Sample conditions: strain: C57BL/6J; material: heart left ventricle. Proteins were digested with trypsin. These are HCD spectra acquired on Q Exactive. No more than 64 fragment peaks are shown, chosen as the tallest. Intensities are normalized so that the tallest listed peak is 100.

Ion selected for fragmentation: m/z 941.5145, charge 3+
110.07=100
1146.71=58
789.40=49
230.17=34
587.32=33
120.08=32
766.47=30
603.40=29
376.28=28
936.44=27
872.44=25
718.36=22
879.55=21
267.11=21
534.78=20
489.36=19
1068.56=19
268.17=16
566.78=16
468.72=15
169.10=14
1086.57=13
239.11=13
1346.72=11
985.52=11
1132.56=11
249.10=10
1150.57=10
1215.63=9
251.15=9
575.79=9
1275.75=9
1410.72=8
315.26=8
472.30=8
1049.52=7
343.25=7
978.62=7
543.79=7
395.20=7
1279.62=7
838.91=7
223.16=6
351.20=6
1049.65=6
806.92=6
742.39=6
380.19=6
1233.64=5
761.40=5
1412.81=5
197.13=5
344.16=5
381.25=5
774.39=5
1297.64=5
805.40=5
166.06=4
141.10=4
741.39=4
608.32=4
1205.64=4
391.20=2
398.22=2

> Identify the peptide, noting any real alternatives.
(tmt)-IEDMAM(ox)LTFLHEPAVLYNLK(tmt)
Confidence: firm, 99%

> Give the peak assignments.
y1+: 376.28
y2+: 489.36
y3+: 603.40
y4+: 766.47
y5+: 879.55
y6+: 978.62
y7+: 1049.65
y8+: 1146.71
y9+: 1275.75
y10+: 1412.81
b1+: 343.25
b2+: 472.30
b3+: 587.32
b4+: 718.36
b5+: 789.40
b6+: 936.44
b7+: 1049.52
b8+: 1150.57
b9+: 1297.64
b10+: 1410.72
b11++: 774.39
b12++: 838.91
b6-CH4SO+: 872.44
b7-CH4SO+: 985.52
b8-CH4SO+: 1086.57
b8-H2O+: 1132.56
b9-CH4SO+: 1233.64
b9-H2O+: 1279.62
b10-CH4SO+: 1346.72
b19-NH3++: 1215.63
a1+: 315.26
a5+: 761.40
internal-PA-CO: 141.10
internal-PA: 169.10
internal-LH-CO: 223.16
internal-HE-CO: 239.11
internal-HE-H2O: 249.10
internal-LH: 251.15
internal-HE: 267.11
internal-PAV: 268.17
internal-LHE: 380.19
internal-PAVL: 381.25
internal-LYN: 391.20
internal-FLH: 398.22
H immonium: 110.07
F immonium: 120.08
cleaved tag: 230.17